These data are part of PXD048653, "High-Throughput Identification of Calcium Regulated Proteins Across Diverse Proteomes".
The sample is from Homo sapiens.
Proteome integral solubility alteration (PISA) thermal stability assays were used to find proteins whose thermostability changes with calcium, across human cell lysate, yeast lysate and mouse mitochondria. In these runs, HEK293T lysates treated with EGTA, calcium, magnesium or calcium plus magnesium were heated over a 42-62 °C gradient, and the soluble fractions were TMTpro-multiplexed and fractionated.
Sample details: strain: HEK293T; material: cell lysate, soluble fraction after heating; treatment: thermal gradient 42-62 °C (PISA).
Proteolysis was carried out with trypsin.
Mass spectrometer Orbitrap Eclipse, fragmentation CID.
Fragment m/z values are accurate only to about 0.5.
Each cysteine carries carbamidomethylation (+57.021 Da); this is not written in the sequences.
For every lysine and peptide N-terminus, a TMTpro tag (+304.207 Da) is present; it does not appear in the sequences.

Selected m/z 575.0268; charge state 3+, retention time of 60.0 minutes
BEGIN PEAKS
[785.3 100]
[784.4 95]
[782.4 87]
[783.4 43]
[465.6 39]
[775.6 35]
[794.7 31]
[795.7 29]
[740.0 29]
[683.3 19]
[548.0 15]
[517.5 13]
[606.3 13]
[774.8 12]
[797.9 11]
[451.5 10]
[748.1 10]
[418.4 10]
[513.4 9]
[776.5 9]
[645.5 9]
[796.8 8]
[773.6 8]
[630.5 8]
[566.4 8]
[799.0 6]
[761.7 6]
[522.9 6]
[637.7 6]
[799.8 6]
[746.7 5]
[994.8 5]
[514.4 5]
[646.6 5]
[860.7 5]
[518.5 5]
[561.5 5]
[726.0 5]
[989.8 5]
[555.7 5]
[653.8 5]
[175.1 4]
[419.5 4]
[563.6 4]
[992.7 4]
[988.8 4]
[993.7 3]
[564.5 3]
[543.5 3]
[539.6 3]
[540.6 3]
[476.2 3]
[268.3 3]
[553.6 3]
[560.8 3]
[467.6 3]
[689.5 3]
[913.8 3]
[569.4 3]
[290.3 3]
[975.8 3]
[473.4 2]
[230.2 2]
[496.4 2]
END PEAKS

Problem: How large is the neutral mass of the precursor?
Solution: The value is 1722.059 Da, the product of (m/z − 1.00728) and 3.

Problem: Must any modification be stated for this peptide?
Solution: No, nothing to report.

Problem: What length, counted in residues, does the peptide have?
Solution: It has 13 residues.

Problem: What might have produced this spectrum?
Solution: LVQQRPALPGLAR
ID confidence: almost certain, 99%

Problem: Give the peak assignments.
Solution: 418.4: b1 | 419.5: b1 isotope | 465.6: b5 2+ | 476.2: y9 2+ | 496.4: y5-NH3 | 513.4: y5 | 517.5: b2 | 518.5: b2 isotope | 606.3: b8 2+ | 645.5: b3 or b9-H2O 2+ | 683.3: b10 2+ | 773.6: b4 | 794.7: y8

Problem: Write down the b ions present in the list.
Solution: b1, b2, b4, b5, b8 and b10.